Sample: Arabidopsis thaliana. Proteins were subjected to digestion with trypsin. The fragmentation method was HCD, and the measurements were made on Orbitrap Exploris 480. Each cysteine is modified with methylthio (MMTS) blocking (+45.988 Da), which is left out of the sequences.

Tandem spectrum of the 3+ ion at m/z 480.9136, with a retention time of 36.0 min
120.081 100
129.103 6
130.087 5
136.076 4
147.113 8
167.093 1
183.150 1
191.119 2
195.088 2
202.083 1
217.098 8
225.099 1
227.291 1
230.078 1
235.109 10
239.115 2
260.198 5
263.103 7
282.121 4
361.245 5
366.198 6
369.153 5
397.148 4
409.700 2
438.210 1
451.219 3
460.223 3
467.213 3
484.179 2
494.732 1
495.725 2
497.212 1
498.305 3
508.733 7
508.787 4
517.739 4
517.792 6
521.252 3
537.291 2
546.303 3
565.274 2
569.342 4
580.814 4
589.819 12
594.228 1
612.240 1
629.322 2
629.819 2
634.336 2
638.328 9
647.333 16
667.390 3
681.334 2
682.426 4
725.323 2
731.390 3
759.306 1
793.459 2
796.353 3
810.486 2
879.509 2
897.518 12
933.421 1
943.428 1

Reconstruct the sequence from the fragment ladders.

The 3+ precursor ion, m/z 480.9136, has neutral mass 1439.719 Da.

We read the y series from the C-terminus, starting from water plus a proton (19.018):
y1 147.113: +128.095 = K
y2 260.198: +113.085 = L/I
y3 361.245: +101.047 = T
y4 498.305: +137.060 = H
y5 569.342: +71.037 = A
y6 682.426: +113.084 = L/I
y7 810.486: +128.060 = Q
y8 897.518: +87.032 = S
Step from the last y ion to MH+: 543.21 = an unresolved gap

In the b series, reading runs from the N-terminus and begins at a proton (1.007):
b2 263.103: +262.096 = perhaps C(+45.99) + L/I, or D + F, or M + M (order unknown)
b(n) 759.306: +496.203 = an unresolved gap
b(n) 943.428: +184.122 = perhaps A + L/I (order unknown)

Between the cleavages of b 263.103 and y 897.518, by the precursor mass: 281.11 = an unresolved gap

That gives (262.096 Da)(281.11 Da)SQLAHTLK; these steps do not settle the rest. L stands for leucine or isoleucine, which have the same mass.

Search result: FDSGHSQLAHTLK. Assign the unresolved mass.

262.096: FD, 262.095 by calculation
281.11: SGH, 281.112 by calculation
Whole peptide: calculated 1439.716 Da, measured 1439.719.

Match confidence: 0.99
Labelled peaks:
* 120.081 = imm F
* 129.103 = y1-H2O
* 130.087 = y1-NH3
* 147.113 = y1
* 167.093 = GH-CO internal
* 195.088 = GH internal
* 225.099 = HS internal
* 235.109 = a2
* 239.115 = HT internal
* 260.198 = y2
* 263.103 = b2
* 282.121 = SGH internal
* 361.245 = y3
* 369.153 = SGHS internal
* 397.148 = DSGH internal
* 498.305 = y4
* 508.787 = y9-H2O^2
* 517.792 = y9^2
* 546.303 = y10^2
* 569.342 = y5
* 580.814 = y11-H2O^2
* 589.819 = y11^2
* 638.328 = y12-H2O^2
* 647.333 = y12^2
* 682.426 = y6
* 759.306 = b7
* 793.459 = y7-NH3
* 810.486 = y7
* 879.509 = y8-H2O
* 897.518 = y8
* 943.428 = b9